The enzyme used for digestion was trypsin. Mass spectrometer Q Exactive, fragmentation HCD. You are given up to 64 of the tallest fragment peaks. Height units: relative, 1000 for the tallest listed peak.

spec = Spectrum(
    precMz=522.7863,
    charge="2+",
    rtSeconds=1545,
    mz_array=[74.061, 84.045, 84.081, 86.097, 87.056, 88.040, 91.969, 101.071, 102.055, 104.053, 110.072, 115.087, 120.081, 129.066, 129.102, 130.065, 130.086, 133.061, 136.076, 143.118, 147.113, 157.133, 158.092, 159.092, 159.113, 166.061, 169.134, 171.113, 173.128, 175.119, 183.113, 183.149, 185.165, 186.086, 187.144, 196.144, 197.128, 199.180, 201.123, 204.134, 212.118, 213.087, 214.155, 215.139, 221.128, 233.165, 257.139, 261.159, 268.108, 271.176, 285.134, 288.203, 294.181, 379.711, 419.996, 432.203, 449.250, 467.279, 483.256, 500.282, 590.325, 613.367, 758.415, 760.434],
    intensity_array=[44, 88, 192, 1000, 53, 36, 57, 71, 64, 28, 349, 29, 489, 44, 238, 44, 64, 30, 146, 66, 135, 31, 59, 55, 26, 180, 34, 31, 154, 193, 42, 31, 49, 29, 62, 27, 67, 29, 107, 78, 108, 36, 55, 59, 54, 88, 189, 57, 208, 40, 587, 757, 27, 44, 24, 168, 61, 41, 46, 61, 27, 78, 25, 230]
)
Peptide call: FHFLPDLR
Conf.: almost certain, 99%
Modifications: none | Elemental formula: C51H73N13O11 | Theoretical neutral mass: 1043.5553 Da | Precursor error: +2.7 ppm | Neutral mass: 1043.558 Da | Order not shown by the fragments: P5-D6
Fragment ions:
y1	175.119
y2	288.203
y4	500.282
y5	613.367
y6	760.434
y7++	449.250
b2	285.134
b3	432.203
y1-NH3	158.092
y2-NH3	271.176
y4-NH3	483.256
a2	257.139
int(PD)	213.087
int(FL-CO)	233.165
int(FL)	261.159
imm(L/I)	86.097
imm(D)	88.040
imm(H)	110.072
imm(F)	120.081